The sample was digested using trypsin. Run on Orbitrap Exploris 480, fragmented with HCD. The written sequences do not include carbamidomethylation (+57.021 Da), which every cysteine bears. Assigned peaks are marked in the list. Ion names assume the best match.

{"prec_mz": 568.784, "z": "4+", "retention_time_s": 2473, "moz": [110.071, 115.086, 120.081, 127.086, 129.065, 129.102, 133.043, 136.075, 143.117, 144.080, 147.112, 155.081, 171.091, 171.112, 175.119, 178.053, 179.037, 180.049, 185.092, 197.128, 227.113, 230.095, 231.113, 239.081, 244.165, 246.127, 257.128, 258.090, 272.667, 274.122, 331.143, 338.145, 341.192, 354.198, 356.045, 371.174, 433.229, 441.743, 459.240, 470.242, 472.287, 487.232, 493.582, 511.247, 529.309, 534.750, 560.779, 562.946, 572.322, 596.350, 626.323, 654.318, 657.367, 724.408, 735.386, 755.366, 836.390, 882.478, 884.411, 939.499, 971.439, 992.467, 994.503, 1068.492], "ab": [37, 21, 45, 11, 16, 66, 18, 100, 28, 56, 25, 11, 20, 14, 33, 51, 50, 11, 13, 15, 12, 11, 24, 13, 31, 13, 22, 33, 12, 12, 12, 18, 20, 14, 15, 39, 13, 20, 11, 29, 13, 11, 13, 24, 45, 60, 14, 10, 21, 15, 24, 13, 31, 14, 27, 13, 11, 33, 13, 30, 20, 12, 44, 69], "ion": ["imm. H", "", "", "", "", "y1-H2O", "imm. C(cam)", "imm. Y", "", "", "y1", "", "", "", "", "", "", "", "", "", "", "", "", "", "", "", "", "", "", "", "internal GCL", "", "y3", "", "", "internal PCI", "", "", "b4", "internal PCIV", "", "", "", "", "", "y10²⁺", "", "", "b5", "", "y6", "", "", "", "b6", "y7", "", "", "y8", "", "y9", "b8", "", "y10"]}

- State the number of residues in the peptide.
  Residue count: 20.

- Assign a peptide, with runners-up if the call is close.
  LKGCLYPCIVPSEEGEVHGK, 99%

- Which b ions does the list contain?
  b4, b5, b6 and b8.